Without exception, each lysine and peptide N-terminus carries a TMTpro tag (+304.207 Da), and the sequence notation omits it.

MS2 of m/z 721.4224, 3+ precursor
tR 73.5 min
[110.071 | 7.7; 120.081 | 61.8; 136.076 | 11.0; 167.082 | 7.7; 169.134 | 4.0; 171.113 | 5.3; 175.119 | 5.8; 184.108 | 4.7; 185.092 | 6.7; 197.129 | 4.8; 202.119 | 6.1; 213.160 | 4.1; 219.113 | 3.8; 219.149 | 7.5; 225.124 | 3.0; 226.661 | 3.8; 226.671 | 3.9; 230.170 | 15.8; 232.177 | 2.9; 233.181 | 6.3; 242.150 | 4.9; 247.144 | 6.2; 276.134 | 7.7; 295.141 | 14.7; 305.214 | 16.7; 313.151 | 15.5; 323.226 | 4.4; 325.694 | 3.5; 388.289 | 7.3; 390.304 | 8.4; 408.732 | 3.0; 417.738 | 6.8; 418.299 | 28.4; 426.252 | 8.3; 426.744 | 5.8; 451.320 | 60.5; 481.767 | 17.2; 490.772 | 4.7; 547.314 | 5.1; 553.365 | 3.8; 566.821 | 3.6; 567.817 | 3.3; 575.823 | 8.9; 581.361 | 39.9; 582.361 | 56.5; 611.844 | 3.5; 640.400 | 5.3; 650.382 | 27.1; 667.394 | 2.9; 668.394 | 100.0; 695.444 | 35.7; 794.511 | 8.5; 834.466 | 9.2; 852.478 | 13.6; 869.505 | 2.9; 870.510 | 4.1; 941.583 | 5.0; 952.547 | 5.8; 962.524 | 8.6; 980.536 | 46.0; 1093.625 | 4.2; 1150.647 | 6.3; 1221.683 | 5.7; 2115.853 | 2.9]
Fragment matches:
451.32: y1
582.36: y2
695.44: y3
794.51: y4
941.58: y5
418.30: b1
581.36: b2
668.39: b3
852.48: b5
980.54: b6
1093.63: b7
1150.65: b8
1221.68: b9
650.38: b3-H2O
834.47: b5-H2O
962.52: b6-H2O
390.30: a1
553.37: a2
640.40: a3
952.55: a6
167.08: internal SP-H2O
171.11: internal IG
185.09: internal SP
213.16: internal VL
219.11: internal AF
219.15: internal FV-CO
242.15: internal QI
247.14: internal FV
276.13: internal GAF
295.14: internal PSQ-H2O
313.15: internal PSQ
120.08: F immonium
136.08: Y immonium
305.21: tag ion
What it could be:
* LYSPSQIGAFVLMK (confidence 0.99)
Molecular formula: C89[13C]14H166N18[15N]4O25S; Calculated monoisotopic mass: 2161.2466 Da; Share of listed intensity explained: 80%; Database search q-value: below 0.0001; Protein: Stress-70 protein, mitochondrial (HSPA9, P38646); Residues: 160-173

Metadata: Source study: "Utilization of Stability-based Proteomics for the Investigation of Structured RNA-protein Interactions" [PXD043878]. Derived from Homo sapiens. Recorded for this sample: strain: LNCaP; material: nuclear lysate. The enzyme used for digestion was trypsin. The measurements used Orbitrap Exploris 480 as the mass spectrometer and HCD for fragmentation.